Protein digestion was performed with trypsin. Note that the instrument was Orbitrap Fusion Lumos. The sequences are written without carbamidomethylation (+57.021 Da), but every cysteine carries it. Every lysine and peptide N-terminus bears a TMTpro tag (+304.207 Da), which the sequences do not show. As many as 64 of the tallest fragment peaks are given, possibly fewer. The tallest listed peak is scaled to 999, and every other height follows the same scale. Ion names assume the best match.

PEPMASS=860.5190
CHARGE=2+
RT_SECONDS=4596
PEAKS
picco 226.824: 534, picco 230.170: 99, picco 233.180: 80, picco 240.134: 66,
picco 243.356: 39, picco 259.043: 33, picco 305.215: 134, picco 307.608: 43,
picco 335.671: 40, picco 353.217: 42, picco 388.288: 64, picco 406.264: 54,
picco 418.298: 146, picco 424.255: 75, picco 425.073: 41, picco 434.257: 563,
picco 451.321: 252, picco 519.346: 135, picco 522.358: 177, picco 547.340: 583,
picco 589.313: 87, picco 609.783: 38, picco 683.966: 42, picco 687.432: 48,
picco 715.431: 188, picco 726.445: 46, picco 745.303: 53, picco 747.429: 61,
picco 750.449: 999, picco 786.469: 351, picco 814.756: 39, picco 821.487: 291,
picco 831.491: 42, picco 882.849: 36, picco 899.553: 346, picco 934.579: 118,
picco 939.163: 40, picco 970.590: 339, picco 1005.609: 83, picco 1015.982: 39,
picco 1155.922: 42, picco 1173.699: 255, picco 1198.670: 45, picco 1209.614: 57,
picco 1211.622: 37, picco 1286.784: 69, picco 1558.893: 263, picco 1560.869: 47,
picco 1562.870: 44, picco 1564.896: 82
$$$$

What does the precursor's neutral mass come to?
Evaluating 2 × (m/z − 1.00728) gives 1719.023 Da.

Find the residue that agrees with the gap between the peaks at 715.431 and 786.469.
The spacing comes out at 71.038. That corresponds to alanine (A), residue mass 71.037.

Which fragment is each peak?
int. PAA 240.134, whole tag 305.215, int. LPAA 353.217, a1 406.264, int. PAALA 424.255, b1 434.257, y1 451.321, a2 519.346, y2 522.358, b2 547.340, a4 687.432, b4 715.431, y4 750.449, b5 786.469, y5 821.487, b6 899.553, y6 934.579, b7 970.590, y7 1005.609, y9 1173.699, y10 1286.784

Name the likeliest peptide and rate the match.
1. ELPAALAPMAK (99%)

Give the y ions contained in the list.
y1, y2, y4, y5, y6, y7, y9 and y10.

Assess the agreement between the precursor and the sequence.
By calculation the m/z is 860.5198, which means an error of -0.9 ppm.

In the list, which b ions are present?
b1, b2, b4, b5, b6 and b7.

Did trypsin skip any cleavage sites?
It has none.